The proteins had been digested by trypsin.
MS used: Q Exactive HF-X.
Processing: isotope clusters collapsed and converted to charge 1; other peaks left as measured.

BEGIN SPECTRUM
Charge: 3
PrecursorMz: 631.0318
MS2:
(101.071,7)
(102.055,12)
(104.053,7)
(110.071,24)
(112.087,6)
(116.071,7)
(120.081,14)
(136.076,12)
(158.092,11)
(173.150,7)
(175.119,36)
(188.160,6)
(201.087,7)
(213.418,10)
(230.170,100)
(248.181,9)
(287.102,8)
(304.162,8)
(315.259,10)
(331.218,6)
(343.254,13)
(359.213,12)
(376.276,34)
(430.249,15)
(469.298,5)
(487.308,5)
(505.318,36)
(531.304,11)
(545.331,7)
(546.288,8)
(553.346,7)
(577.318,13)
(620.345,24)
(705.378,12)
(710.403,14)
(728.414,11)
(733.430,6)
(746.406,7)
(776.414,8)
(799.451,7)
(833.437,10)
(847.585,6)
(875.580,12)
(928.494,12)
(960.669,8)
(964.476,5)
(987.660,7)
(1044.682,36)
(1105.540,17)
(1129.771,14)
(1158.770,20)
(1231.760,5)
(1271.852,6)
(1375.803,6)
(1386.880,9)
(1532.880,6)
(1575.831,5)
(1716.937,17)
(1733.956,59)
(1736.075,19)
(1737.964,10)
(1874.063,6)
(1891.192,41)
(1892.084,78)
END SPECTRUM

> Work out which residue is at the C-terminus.
The residue is arginine (R).

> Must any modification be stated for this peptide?
Yes: a TMT 6/10/11-plex tag on the N-terminus and a TMT 6/10/11-plex tag on K8.

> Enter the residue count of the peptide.
It contains 12 residues.

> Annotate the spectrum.
175.12 is y1 +R | 1532.88 is y11 | 359.21 is b1 +[TMT6plex]-E | 430.25 is b2 +A | 577.32 is b3 +F | 705.38 is b4 +Q | 776.41 is b5 +A | 1375.80 is b8 +LEK[TMT6plex] | 158.09 is y1-17 | 331.22 is a1 | 101.07 is immonium Q | 102.06 is immonium E | 112.09 is immonium R-17 | 120.08 is immonium F | 230.17 is whole tag

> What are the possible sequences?
[TMT6plex]-EAFQALEK[TMT6plex]LNNR
Est. probability: 99%

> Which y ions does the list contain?
y1 and y11.

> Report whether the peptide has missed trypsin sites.
Total missed: 1 (after K8).

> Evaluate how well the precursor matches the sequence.
Against the calculated m/z of 631.0316, the error is +0.4 ppm.

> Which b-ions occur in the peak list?
b1, b2, b3, b4, b5 and b8.